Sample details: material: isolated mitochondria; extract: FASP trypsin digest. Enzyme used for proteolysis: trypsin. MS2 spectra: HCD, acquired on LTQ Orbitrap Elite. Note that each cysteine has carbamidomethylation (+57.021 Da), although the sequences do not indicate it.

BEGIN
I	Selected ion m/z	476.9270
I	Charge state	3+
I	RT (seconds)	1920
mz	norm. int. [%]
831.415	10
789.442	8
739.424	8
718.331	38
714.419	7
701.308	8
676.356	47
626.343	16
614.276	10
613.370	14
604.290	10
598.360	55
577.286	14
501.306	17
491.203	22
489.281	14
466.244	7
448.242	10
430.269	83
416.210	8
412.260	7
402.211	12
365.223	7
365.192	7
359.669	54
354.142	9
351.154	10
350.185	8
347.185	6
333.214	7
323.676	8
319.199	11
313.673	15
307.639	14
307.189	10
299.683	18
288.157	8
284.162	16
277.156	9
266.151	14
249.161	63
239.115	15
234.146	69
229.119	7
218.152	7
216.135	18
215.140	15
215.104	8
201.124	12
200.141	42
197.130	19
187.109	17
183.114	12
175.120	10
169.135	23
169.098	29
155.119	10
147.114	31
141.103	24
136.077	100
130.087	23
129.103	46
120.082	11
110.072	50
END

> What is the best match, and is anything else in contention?
NLHTHDIPAPVSK
ID confidence: 0.99
Other candidates: none

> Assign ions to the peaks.
mz,ion
430.269,y4
234.146,y2
598.360,y6
359.669,b6^2
110.072,imm(H)
129.103,y1-H2O
200.141,a2
718.331,b6
147.114,y1
169.098,int. PA
141.103,int. PA-CO
130.087,y1-NH3
169.135,int. PV-CO
491.203,int. HTHD
197.130,int. PV
299.683,y6^2
216.135,y2-H2O
501.306,y5
187.109,int. VS
284.162,int. PVS
239.115,int. HT
266.151,int. PAP
201.124,int. DI-CO
831.415,b7
351.154,b6-NH3^2
354.142,int. THD
701.308,b6-NH3
416.210,b7^2
412.260,y4-H2O
365.223,int. PAPV
229.119,int. DI
365.192,b3
333.214,y3
466.244,b4
347.185,b3-H2O
Probably mixed in: YIVEETAK [z=2] - y2 218.152, b2 277.156, y3 319.199, y4 448.242, y5 577.286, y6 676.356, y7 789.442